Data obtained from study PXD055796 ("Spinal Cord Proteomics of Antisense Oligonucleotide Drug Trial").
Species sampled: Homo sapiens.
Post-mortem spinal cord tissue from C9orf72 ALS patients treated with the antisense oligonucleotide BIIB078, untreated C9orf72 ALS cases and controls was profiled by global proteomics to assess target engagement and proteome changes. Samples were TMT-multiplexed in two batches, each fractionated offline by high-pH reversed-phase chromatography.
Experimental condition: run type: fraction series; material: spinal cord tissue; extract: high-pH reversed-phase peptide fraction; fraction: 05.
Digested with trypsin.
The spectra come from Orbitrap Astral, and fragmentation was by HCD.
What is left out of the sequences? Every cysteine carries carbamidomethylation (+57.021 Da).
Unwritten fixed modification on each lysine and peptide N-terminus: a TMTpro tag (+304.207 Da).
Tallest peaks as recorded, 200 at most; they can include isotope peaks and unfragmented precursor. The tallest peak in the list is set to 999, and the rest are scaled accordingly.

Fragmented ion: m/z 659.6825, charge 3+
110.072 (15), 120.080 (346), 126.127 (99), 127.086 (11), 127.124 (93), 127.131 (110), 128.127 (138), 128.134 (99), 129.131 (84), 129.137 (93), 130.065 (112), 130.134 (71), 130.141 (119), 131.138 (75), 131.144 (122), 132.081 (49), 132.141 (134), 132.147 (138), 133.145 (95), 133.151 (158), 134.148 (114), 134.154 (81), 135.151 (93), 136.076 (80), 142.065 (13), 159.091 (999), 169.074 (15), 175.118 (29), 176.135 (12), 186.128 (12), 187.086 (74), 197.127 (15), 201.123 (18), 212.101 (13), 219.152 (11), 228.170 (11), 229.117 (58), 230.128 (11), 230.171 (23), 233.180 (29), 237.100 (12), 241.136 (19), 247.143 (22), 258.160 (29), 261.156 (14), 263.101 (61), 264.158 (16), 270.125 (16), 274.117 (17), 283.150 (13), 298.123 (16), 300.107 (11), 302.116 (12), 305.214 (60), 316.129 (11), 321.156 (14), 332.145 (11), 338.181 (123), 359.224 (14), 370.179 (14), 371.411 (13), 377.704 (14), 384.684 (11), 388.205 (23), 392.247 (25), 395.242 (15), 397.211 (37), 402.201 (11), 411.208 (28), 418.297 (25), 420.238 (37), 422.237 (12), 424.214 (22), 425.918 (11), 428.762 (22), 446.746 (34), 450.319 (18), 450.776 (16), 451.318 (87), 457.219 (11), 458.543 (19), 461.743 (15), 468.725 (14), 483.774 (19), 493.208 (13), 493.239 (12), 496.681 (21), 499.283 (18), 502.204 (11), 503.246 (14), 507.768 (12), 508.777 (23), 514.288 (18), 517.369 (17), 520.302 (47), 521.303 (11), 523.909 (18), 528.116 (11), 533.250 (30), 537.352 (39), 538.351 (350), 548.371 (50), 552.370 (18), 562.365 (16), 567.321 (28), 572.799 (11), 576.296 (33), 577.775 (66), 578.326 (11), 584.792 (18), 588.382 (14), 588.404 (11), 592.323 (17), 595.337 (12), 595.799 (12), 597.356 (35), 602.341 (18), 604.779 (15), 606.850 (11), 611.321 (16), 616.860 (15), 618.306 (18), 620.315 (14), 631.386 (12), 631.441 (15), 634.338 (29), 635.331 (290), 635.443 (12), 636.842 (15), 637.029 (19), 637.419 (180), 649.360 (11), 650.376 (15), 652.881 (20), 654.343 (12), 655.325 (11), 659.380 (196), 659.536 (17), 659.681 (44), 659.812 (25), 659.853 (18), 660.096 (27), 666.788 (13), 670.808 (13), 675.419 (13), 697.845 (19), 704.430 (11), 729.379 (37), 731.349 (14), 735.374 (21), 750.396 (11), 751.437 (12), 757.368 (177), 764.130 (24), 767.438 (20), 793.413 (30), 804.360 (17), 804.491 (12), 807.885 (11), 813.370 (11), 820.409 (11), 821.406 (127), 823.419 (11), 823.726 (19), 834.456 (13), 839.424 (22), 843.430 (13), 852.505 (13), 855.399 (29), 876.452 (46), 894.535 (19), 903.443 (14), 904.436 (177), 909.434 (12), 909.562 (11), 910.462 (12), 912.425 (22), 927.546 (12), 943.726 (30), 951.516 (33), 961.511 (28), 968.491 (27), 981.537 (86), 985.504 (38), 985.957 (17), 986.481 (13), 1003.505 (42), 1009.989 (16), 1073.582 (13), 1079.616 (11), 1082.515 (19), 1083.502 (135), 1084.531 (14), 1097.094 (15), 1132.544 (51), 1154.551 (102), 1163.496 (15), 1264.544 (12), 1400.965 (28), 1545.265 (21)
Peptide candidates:
1) SQDWFDAWVSK (99%)
Intensity explained: 56%; Bonds covered: 10 of 10; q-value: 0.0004; Neutral mass: 1976.026 Da
Assignments: 451.318 (y(1)+) | 538.351 (y(2)+) | 637.419 (y(3)+) | 894.535 (y(5)+) | 729.379 (y(9)++) | 793.413 (y(10)++) | 392.247 (b(1)+) | 520.302 (b(2)+) | 635.331 (b(3)+) | 821.406 (b(4)+) | 968.491 (b(5)+) | 1083.502 (b(6)+) | 1154.551 (b(7)+) | 618.306 (b(3)-NH3+) | 659.681 (p+++) | 263.101 (int FD) | 274.117 (int DW-CO) | 302.116 (int DW) | 120.080 (imm F) | 159.091 (imm W) | 305.214 (intact tag) | 126.127 (reporter) | 127.124 (reporter) | 127.131 (reporter) | 128.127 (reporter) | 128.134 (reporter) | 129.131 (reporter) | 129.137 (reporter) | 130.134 (reporter) | 130.141 (reporter) | 131.138 (reporter) | 131.144 (reporter) | 132.141 (reporter) | 132.147 (reporter) | 133.145 (reporter) | 133.151 (reporter) | 134.148 (reporter) | 134.154 (reporter) | 135.151 (reporter) | 521.303 (b(2)+ isotope)